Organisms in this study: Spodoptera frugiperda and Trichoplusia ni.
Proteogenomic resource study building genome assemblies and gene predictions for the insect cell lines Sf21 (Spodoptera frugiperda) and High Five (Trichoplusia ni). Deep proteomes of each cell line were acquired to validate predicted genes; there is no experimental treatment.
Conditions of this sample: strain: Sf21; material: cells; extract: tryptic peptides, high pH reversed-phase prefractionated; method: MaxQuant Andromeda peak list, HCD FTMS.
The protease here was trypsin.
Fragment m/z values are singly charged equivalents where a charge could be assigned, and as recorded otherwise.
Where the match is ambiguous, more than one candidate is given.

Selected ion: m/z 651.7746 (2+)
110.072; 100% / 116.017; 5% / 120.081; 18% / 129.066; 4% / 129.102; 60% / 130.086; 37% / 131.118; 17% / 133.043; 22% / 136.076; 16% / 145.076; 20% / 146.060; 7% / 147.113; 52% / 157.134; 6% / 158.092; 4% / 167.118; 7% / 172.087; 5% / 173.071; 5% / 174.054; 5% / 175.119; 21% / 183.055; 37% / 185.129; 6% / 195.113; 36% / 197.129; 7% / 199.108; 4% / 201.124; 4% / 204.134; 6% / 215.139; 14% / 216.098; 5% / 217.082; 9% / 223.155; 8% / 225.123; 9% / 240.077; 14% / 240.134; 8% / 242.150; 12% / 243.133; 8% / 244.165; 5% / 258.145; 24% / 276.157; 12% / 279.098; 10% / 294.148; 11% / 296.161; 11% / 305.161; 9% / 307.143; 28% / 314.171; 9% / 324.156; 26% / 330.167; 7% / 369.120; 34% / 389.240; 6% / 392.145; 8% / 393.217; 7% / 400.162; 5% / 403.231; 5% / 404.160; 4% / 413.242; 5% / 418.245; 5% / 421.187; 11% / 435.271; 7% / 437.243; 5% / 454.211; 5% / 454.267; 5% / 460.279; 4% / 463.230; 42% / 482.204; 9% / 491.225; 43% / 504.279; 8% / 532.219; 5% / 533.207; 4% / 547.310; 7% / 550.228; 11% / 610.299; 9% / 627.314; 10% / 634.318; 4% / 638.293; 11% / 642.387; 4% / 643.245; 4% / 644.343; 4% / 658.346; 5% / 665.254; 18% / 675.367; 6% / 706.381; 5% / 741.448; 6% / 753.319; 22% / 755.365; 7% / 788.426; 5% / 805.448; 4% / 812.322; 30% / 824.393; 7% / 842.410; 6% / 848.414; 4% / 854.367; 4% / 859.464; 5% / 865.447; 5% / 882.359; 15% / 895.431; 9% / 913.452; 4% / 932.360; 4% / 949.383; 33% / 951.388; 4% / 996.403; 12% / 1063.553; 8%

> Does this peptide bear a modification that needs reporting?
Yes, record cyclisation to pyroglutamate on the N-terminus and carbamidomethylation on C9.

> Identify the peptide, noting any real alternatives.
1) [-17.0265]-QELHFDENC[+57.0215]K: 0.99

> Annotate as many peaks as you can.
147.113 y1, 307.143 y2, 421.187 y3, 550.228 y4, 665.254 y5, 812.322 y6, 949.383 y7, 491.225 b4, 638.293 b5, 753.319 b6, 882.359 b7, 996.403 b8, 129.102 y1-H2O, 130.086 y1-NH3, 404.160 y3-NH3, 532.219 y4-H2O, 533.207 y4-NH3, 932.360 y7-NH3, 463.230 a4, 610.299 a5, 854.367 a7, 392.145 internal FDE, 400.162 internal HFD, 110.072 imm H, 120.081 imm F, 133.043 imm C(cam)

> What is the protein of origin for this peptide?
SFRICE_007767 (SFRICE_007767, A0A2H1WHZ0, Spodoptera frugiperda), residues 828 to 837; the same sequence is also encoded elsewhere (other genes: 1).

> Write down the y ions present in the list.
y1, y2, y3, y4, y5, y6 and y7.